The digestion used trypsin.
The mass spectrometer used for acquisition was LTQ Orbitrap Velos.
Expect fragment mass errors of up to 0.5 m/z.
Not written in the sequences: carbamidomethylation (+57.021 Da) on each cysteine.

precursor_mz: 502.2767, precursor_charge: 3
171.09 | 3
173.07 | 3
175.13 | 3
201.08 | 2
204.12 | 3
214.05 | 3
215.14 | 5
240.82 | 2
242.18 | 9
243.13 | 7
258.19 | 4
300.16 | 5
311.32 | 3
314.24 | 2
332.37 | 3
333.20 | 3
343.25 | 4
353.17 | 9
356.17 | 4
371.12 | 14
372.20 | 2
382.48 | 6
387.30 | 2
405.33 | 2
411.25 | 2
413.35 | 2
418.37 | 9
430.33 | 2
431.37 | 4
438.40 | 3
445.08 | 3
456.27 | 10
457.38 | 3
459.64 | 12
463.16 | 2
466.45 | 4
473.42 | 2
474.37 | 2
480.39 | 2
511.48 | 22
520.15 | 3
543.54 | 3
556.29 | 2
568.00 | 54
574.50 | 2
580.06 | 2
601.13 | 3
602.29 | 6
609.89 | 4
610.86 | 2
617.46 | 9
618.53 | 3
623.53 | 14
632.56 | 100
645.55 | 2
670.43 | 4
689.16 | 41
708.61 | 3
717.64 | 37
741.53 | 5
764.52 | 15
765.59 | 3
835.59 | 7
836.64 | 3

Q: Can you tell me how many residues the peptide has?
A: Its length is 14 residues.

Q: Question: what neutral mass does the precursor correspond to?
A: It comes to 1503.808 Da, via (m/z − 1.00728) × 3.

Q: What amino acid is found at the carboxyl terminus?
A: Lysine (K)

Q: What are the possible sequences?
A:
- AGIELWAFDAVKGK (prob. 0.99)

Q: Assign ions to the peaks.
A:
- 204.12: y2
- 332.37: y3
- 431.37: y4
- 617.46: y6
- 764.52: y7
- 835.59: y8
- 418.37: y8++
- 511.48: y9++
- 568.00: y10++
- 632.56: y11++
- 689.16: y12++
- 459.64: y12+++
- 717.64: y13++
- 242.18: b3
- 670.43: b6
- 741.53: b7
- 314.24: y3-H2O
- 413.35: y4-H2O
- 623.53: y11-H2O++
- 353.17: b4-H2O
- 456.27: a5
- 371.12: b4 or b7++
- 618.53: y6 13C
- 765.59: y7 13C
- 836.64: y8 13C

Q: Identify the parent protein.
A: Inter-alpha-trypsin inhibitor (P62757), residues 72 to 85 (shared; other genes: 2).

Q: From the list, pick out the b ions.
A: b3, b6 and b7.